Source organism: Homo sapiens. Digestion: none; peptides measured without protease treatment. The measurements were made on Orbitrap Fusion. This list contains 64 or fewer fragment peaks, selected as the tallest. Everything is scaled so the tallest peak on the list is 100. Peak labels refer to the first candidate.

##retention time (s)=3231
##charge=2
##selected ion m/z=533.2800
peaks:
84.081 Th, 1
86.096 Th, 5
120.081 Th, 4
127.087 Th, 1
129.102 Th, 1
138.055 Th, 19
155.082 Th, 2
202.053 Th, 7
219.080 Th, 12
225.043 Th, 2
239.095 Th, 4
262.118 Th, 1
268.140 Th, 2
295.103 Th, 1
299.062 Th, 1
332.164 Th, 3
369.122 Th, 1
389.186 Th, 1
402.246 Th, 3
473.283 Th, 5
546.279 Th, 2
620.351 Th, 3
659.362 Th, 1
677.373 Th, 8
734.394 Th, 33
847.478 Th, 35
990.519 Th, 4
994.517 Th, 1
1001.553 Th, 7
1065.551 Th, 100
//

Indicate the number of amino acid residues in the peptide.
Length: 11 residues.

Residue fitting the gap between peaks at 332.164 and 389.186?
The residue mass of glycine (G) is 57.021, which matches the gap of 57.022.

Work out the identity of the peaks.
[(402.246, "y4"), (473.283, "y5"), (620.351, "y6"), (677.373, "y7"), (734.394, "y8"), (847.478, "y9"), (994.517, "y10"), (219.080, "b2"), (332.164, "b3"), (389.186, "b4"), (990.519, "b10"), (155.082, "b2-64"), (1065.551, "precursor"), (262.118, "int GGF"), (86.096, "immonium L/I"), (120.081, "immonium F")]

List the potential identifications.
{"AM[Oxidation]IGGFAGRIG": "99%"}

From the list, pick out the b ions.
b2, b3, b4 and b10.

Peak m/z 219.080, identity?
What appears at m/z 219.080 is b2, namely the first 2 residues (AM), charge 1+.

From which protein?
Myelin expression factor 2 (MYEF2, Q9P2K5), residues 438 to 448.

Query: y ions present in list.
y4, y5, y6, y7, y8, y9 and y10.